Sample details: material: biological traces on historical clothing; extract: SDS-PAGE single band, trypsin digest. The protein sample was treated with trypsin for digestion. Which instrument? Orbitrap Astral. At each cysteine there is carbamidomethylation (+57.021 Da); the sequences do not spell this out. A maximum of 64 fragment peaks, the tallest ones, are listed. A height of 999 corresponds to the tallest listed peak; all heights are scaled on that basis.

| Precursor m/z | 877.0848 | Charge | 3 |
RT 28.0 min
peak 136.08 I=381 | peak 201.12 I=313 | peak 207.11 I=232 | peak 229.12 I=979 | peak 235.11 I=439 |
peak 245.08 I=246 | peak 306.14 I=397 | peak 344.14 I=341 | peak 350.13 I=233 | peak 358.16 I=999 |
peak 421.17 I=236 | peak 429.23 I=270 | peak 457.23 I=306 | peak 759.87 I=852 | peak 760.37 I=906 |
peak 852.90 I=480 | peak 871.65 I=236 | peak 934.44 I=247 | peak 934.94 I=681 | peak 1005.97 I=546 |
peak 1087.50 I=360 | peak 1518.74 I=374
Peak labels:
136.08 imm Y
201.12 a2
207.11 int. YA-28
229.12 b2
235.11 int. YA
245.08 int. DE
306.14 int. YAA
344.14 int. DEV
350.13 int. YAD
358.16 b3
421.17 int. AYAD
429.23 a4
457.23 b4
759.87 y14(2+)
760.37 y14(2+)+i
852.90 y16(2+)
934.44 y17(2+)
1518.74 y14
What it could be:
* LDEVYAAYADPDADFDKLAAEQAK: 90%
Modified residues: none | Elemental formula: C117H173N27O42 | Precursor neutral mass: 2628.233 Da | Order taken from the database: L1-D2, Y5-A7, A9-D10, P11-K24